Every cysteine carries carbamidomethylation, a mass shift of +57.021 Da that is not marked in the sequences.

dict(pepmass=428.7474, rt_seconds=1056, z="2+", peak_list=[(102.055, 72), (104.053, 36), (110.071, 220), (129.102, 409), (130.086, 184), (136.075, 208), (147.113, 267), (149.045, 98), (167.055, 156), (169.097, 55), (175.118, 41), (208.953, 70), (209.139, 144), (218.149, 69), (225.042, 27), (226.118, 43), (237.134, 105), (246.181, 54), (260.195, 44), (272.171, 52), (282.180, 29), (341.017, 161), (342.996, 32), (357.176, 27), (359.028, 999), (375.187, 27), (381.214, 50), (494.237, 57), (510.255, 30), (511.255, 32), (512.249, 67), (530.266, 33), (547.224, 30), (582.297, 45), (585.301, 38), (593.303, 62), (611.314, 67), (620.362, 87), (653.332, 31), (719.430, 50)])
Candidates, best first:
- HVSSTVVK | almost certain, 99%
Molecular formula: C37H65N11O12
Calculated monoisotopic mass: 855.4814 Da
Precursor mass error: -1.4 ppm
Share of listed intensity explained: 42%
Cleavages seen: 5 of 7
From protein: Heat shock 70 kDa protein 14 (Hspa14, Q99M31)
Protein's organism: Mus musculus
Order not fixed by the main ion series: S3-T5
Fragment ions: [(110.07, "imm. H"), (129.10, "y1-H2O"), (130.09, "y1-NH3"), (147.11, "y1"), (209.14, "a2"), (237.13, "b2"), (246.18, "y2"), (375.19, "internal VSST"), (494.24, "b5-H2O"), (512.25, "b5"), (593.30, "b6-H2O"), (611.31, "b6"), (620.36, "y6"), (719.43, "y7")]

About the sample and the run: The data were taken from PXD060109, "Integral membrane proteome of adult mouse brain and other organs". The sample originates from Mus musculus. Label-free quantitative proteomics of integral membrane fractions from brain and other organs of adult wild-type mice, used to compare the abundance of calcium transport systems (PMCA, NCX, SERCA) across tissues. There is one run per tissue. Experimental condition: genotype: wild type; material: spleen; extract: integral membrane fraction (carbonate-extracted); time: adult. The digestion used trypsin.